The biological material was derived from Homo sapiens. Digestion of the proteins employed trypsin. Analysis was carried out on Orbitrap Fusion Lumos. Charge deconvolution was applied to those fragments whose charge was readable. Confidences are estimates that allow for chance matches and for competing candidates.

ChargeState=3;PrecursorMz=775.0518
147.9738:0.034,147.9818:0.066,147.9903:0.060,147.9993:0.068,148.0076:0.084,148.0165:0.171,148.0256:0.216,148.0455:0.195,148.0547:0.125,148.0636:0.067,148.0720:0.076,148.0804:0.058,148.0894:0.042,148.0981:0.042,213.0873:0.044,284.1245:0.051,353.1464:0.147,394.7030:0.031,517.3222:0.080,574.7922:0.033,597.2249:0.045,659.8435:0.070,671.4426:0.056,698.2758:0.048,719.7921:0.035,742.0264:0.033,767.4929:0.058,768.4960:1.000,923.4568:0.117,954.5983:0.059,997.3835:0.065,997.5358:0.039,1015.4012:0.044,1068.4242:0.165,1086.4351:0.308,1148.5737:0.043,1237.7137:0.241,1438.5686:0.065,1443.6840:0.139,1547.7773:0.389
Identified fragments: y6 at 671.44, y7 +P at 768.50, y9 +SV at 954.60, y12 +PDA at 1237.71, b5 at 597.22, b6 +T at 698.28, b9 +SET at 1015.40, b10 +A at 1086.44, b9-H2O at 997.38, b10-H2O at 1068.42, b14-H2O at 1438.57, b14-H2O²⁺ at 719.79, internal-PD at 213.09, internal-APD at 284.12, internal-PPSVK[+8.0142] at 517.32
Possible peptides: {"DHTDQTSETAPDASVPPSVK[+8.0142]PK[+8.0142]": 0.90}
PTMs: a heavy SILAC label on K20 and a heavy SILAC label on K22; Chemical formula: C85[13C]12H155N23[15N]4O38; Monoisotopic mass: 2322.1310 Da; Error: +1.1 ppm; Matched intensity: 49%; Organism: Homo sapiens; Observed mass: 2322.134 Da